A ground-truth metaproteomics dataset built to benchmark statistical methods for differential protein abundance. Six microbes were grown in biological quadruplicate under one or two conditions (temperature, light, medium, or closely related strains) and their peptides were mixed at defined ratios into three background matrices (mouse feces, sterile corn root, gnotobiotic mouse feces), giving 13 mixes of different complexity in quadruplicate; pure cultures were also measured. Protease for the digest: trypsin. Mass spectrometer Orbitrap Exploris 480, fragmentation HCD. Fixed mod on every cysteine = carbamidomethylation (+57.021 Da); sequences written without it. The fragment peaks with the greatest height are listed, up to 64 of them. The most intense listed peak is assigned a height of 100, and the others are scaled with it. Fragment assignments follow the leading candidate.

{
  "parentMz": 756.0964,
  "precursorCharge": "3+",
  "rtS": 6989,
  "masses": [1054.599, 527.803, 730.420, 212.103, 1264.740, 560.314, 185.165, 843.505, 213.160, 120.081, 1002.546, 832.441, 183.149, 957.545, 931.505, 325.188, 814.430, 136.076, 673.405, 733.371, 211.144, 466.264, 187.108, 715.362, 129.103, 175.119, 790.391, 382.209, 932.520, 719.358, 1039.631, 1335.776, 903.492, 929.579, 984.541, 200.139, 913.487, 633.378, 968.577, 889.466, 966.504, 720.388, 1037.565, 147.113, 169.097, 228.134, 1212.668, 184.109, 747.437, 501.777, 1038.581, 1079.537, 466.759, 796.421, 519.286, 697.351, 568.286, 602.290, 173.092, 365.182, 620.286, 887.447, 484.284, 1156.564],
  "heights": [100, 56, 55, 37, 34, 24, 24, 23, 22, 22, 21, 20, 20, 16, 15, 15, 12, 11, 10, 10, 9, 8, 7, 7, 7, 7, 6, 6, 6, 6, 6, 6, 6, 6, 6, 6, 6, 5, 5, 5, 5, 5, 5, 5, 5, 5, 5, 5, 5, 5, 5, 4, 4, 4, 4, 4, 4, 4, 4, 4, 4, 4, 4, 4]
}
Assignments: {"int(AP)": 169.097, "y1+": 175.119, "int(PI-CO)": 183.149, "int(PN-CO)": 184.109, "a2+": 185.165, "int(NL-CO)": 200.139, "int(PI)": 211.144, "int(PN)": 212.103, "b2+": 213.160, "int(NL)": 228.134, "int(IPN)": 325.188, "int(PNLG)": 382.209, "y10-NH3++": 519.286, "y10++": 527.803, "y5+": 560.314, "y6+": 673.405, "b8-H2O+": 715.362, "y7+": 730.420, "b8+": 733.371, "b9-H2O+": 814.430, "b9+": 832.441, "y8+": 843.505, "b10+": 931.505, "y9+": 957.545, "b11-H2O+": 984.541, "b11+": 1002.546, "y10-NH3+": 1037.565, "y10+": 1054.599, "y12+": 1264.740, "y13+": 1335.776}
Best hit: IVTSTSSGVVAPIPNLGISNALR
Assignment confidence: very high
PTMs: none | Molecular formula: C99H172N28O32 | Monoisotopic mass: 2265.2692 Da | Matched intensity: 75% | Cleavages seen: 12 of 22 | Precursor neutral mass: 2265.267 Da | Order not shown by the fragments: I1-V2, T3-G8, P12-I13, S19-L22